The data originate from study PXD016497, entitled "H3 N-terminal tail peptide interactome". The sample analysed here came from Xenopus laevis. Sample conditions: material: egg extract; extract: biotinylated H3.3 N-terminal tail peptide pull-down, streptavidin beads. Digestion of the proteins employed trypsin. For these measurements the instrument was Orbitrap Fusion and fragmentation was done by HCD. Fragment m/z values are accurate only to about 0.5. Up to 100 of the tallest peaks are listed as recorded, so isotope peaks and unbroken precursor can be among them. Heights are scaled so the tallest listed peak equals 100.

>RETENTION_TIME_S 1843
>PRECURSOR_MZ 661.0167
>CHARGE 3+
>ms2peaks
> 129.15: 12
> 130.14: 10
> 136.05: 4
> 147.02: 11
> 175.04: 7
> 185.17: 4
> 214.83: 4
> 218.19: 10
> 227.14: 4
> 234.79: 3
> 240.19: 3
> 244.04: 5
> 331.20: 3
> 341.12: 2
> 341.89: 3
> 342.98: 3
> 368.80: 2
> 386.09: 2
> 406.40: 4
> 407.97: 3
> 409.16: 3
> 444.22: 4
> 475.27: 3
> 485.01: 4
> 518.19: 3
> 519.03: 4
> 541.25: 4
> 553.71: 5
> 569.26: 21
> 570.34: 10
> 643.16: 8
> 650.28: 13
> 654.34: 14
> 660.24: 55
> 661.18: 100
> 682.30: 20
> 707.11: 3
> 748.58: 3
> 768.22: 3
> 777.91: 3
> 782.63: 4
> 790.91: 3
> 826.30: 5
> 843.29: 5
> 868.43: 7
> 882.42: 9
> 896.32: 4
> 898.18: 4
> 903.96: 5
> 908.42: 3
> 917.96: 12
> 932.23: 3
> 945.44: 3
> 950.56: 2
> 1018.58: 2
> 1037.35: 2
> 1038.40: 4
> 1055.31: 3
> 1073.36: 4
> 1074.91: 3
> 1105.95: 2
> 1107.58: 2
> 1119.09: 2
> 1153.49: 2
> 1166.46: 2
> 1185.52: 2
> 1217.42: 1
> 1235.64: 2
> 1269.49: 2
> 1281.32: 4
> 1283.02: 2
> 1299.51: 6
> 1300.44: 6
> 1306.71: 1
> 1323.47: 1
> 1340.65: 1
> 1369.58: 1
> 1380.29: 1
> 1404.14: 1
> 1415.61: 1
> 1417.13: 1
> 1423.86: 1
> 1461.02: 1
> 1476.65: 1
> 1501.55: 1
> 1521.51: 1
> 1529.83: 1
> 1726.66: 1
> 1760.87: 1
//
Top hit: RDSPLLPEEEEQRAIAK
Probability: 99%
Next best: n/a
PTMs: none; Molecular formula: C84H141N25O30; Mass error: +0.3 ppm; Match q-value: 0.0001; Neutral mass: 1980.028 Da; Order taken from the database: R1-L5, P7-E8, E11-A14
Assignments: 569.26: b5; 682.30: b6; 650.28: y11²⁺; 129.15: a1 or y1-H2O; 917.96: b16²⁺; 147.02: y1; 570.34: b5 isotope; 218.19: y2; 882.42: b15²⁺; 1299.51: y11; 1300.44: y11 isotope; 244.04: a2; 826.30: b14²⁺; 903.96: y16-H2O²⁺; 519.03: b9²⁺; 1073.36: y9; 908.42: b8; 707.11: y12²⁺; 341.89: b6²⁺; 331.20: y3; 341.12: b3-H2O; 1037.35: b9; 1166.46: b10; 1185.52: y10-NH3